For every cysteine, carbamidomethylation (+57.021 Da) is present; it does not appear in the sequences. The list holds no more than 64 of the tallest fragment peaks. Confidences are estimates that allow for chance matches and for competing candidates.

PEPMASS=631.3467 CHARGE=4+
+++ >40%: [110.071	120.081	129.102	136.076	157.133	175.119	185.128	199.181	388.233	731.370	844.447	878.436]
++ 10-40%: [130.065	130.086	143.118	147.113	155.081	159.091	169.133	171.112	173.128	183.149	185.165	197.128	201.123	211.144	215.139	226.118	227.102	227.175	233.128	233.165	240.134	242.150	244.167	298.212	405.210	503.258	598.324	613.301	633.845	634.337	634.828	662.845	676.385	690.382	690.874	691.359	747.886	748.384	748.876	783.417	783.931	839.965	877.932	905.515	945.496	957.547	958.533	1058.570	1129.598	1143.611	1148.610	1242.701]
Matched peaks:
175.119: y1
388.233: y4
503.258: y5
731.370: y7
844.447: y8
957.547: y9
1143.611: y10
185.128: b2
1129.598: b10
1242.701: b11
690.382: b12^2
783.417: b13^2
839.965: b14^2
157.133: a2
143.118: internal VA-28
171.112: internal VA
199.181: internal IL-28
227.175: internal IL
242.150: internal QL
110.071: H immonium
120.081: F immonium
159.091: W immonium
Match: LANTFRQVAQLHWILVEDAAAR, 90%
Modified residues: none
Matched intensity: 50%
Bond coverage: 10 of 21
Measured neutral mass: 2521.358 Da
Order not fixed by the main ion series: L1-A2, N3-Q10, V16-E17

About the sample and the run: These are HCD spectra. Sample: chemically synthesised peptides.